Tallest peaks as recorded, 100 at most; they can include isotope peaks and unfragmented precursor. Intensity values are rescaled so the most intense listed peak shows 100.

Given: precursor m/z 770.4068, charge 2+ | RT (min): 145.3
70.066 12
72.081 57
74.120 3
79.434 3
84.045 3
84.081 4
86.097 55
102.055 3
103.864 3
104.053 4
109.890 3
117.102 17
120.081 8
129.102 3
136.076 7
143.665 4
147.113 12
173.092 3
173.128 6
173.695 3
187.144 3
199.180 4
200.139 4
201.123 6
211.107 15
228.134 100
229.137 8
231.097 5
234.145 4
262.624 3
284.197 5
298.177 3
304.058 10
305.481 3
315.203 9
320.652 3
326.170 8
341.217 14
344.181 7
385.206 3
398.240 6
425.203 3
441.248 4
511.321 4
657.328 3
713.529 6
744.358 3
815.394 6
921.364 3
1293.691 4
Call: VQIGLDVASSEFFK (99%)
Calculated monoisotopic mass: 1538.7981 Da; Share of listed intensity explained: 68%; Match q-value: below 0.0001; Taxon: Cryptococcus neoformans; Precursor neutral mass: 1538.799 Da; Stretches of unproven order: V1-Q2, D6-V7, S10-E11
Assignments: 228.134 b2 | 72.081 V immonium | 86.097 L/I immonium | 211.107 b2-NH3 | 341.217 b3 | 147.113 y1 | 120.081 F immonium | 229.137 b2 13C | 815.394 y7 | 398.240 b4 | 284.197 IGL internal | 200.139 a2 | 511.321 b5 | 84.081 K-NH3 immonium | 441.248 y3 | 744.358 y6 | 657.328 y5 | 102.055 E immonium | 84.045 E-H2O immonium | 385.206 GLDV internal | 129.102 y1-H2O

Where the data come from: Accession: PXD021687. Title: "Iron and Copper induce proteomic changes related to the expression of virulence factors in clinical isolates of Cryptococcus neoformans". Organism: Cryptococcus neoformans VNI. Enzyme used for proteolysis: trypsin. Tandem mass spectra were obtained on Q Exactive HF.